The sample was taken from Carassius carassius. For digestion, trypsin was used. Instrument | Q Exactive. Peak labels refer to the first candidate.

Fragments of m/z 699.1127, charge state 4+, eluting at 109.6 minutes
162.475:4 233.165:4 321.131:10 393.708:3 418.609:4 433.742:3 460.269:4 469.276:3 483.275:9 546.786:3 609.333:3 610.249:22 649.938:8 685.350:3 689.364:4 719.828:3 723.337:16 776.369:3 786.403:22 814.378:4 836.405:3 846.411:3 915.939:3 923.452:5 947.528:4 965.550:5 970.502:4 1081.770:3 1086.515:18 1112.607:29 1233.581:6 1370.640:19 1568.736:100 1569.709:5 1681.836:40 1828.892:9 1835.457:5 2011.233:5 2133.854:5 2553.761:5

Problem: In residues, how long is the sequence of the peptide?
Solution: Residues: 24.

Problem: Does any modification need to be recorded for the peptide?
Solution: Yes, carbamidomethylation on C22.

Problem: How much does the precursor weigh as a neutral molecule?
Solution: 2792.422 Da, from (m/z − 1.00728) × 4.

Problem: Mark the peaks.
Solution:
m/z 433.742: b8^2
m/z 483.275: b9^2
m/z 609.333: b5
m/z 610.249: y5
m/z 723.337: y6
m/z 776.369: y13-NH3^2
m/z 836.405: y7
m/z 923.452: y8
m/z 947.528: b9-H2O
m/z 965.550: b9
m/z 970.502: b17-H2O^2
m/z 1086.515: y9
m/z 1112.607: b10
m/z 1233.581: y10
m/z 1370.640: y11
m/z 1568.736: y13
m/z 1681.836: y14
m/z 1828.892: y15

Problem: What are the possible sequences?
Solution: IKEHTLGSVFIPTHFYSIISSC[Carbamidomethyl]EK - confident

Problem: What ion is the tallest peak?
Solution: m/z 1568.736, ion y13, the last 13 residues (PTHFYSIISSCEK), charge 1+.